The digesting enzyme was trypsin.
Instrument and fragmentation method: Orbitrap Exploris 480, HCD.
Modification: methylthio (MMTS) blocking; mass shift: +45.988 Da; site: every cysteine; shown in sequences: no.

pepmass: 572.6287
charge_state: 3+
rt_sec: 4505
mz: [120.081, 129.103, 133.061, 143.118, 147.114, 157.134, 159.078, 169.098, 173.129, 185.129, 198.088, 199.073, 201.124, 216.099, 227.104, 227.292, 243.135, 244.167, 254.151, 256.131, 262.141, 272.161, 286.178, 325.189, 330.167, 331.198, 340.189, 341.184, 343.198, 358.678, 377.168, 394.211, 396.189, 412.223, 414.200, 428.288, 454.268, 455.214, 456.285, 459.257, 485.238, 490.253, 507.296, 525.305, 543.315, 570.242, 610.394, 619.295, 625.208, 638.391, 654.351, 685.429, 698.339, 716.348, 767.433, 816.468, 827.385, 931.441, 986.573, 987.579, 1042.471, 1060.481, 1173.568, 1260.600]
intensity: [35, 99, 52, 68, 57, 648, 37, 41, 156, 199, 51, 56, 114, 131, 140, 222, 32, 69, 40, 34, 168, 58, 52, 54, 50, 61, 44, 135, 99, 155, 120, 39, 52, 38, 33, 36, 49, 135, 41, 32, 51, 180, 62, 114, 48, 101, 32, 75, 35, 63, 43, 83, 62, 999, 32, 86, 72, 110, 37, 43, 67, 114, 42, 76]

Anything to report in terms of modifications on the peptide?
The answer is no.

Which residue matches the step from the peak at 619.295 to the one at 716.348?
The distance between the peaks is 97.053, which fits the residue mass of proline (P), 97.053.

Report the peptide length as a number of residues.
Residues: 16.

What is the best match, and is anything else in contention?
AITGISIESQPELDDK
Posterior probability: 0.99

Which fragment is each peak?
[(129.103, "y1-18"), (147.114, "y1"), (157.134, "a2"), (159.078, "int(TG)"), (173.129, "int(IS-28)"), (185.129, "b2"), (198.088, "int(SQ-18)"), (201.124, "int(IS)"), (216.099, "int(SQ)"), (227.104, "int(PE)"), (243.135, "int(IE)"), (254.151, "int(ITG-18)"), (262.141, "y2"), (272.161, "int(ITG)"), (286.178, "b3"), (325.189, "b4-18"), (330.167, "int(SIE)"), (340.189, "int(PEL)"), (343.198, "b4"), (358.678, "y6^2"), (377.168, "y3"), (428.288, "a5"), (455.214, "int(PELD)"), (456.285, "b5"), (490.253, "y4"), (525.305, "b6-18"), (543.315, "b6"), (570.242, "int(PELDD)"), (619.295, "y5"), (638.391, "b7-18"), (698.339, "y6-18"), (716.348, "y6"), (767.433, "b8-18"), (827.385, "y7-17"), (931.441, "y8"), (1042.471, "y9-18"), (1060.481, "y9"), (1173.568, "y10"), (1260.600, "y11")]

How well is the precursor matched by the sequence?
m/z (calc) = 572.6281; error = +1.0 ppm.

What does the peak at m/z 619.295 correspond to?
It is y5 at m/z 619.295: the last 5 residues (ELDDK), charge 1+.